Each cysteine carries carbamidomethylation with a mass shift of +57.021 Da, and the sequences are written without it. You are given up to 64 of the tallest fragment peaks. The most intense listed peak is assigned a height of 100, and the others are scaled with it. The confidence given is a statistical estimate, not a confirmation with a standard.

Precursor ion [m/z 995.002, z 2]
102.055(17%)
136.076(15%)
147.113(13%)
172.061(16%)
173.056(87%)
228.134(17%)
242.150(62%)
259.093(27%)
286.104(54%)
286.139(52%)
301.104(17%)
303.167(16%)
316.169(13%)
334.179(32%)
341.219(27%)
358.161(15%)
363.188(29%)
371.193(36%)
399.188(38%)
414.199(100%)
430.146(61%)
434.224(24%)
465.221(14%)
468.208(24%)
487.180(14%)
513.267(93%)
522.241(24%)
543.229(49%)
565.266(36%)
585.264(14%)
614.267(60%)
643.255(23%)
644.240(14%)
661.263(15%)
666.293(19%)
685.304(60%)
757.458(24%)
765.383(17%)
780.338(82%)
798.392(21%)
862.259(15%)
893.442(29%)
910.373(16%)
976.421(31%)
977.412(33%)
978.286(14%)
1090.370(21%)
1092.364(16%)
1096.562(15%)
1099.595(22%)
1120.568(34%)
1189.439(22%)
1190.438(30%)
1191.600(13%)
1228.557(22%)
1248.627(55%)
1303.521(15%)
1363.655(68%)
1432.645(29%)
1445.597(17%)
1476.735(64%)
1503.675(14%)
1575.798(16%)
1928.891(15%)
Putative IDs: {"(carb)-ELQVLDGANIQSIMASEK": 0.99}
Modifications: carbamylation on the N-terminus
Calculated mass: 1987.9885 Da
Bonds covered: 14 of 17
Residues whose order the peaks leave open: N9-I10, S12-I13, S16-E17
Fragment annotation:
E immonium: 102.06
y1: 147.11
b1: 173.06
b2: 286.14
internal IMA: 316.17
internal LQV: 341.22
y3: 363.19
b3: 414.20
y4: 434.22
b4: 513.27
y5: 565.27
y7: 765.38
b7: 798.39
y8: 893.44
b10: 1096.56
y10: 1120.57
y11: 1191.60
y12: 1248.63
y13: 1363.66
y14: 1476.74
y15: 1575.80

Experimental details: Sample organism: Homo sapiens. SILAC-labelled rho0 and 143B.TK- cells mixed; proteome analysed unfractionated or pH-fractionated; peptides fractionated and TiO2-enriched for phosphopeptides; ubiquitin remnant enrichment; shotgun LC-MS/MS on Q Exactive. Experimental condition: material: cells; strain: 143B.TK- and its rho0 derivative (mixed); method: SILAC labelling, Q Exactive; silac mix: rho0 cells versus parental 143B.TK- cells. Digestion protease: trypsin. The peptide ions were fragmented by HCD.